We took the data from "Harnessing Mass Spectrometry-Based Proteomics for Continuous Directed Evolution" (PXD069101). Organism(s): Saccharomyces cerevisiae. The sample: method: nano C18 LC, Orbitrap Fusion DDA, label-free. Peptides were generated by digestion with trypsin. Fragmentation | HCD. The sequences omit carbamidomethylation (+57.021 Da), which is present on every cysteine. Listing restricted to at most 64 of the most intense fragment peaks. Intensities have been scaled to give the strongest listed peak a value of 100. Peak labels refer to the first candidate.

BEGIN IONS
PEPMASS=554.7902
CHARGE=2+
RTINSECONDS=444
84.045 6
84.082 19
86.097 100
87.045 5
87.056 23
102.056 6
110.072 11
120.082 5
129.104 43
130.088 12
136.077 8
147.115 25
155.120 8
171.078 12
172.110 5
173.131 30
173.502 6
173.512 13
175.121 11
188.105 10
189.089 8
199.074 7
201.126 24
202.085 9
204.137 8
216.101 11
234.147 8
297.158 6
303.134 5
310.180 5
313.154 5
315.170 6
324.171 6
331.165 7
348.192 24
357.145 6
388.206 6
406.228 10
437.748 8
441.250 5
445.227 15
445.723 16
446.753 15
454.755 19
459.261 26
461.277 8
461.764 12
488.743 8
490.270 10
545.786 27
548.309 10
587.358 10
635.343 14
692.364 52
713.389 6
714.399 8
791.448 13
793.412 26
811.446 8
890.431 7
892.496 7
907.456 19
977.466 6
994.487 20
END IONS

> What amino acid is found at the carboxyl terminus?
Residue: lysine (K).

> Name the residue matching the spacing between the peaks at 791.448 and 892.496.
They sit 101.048 apart, and that matches threonine (T) (residue mass 101.048).

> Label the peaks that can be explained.
y1+ 147.115; y5+ 459.261; y6+ 587.358; y8+ 791.448; y9+ 892.496; y9++ 446.753; y10++ 490.270; y1-H2O+ 129.104; y1-NH3+ 130.088; y2-NH3+ 201.126; y5-H2O+ 441.250; y9-H2O++ 437.748; b2-H2O+ 199.074; b4-H2O+ 357.145; a1+ 102.056; a2+ 189.089; precursor-H2O++ 545.786; internal-GSA 216.101; internal-PGSA 313.154; immonium E-H2O 84.045; immonium K-NH3 84.082; immonium F 120.082

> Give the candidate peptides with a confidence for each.
ESTGFKPGSAK
Estimated probability: 99%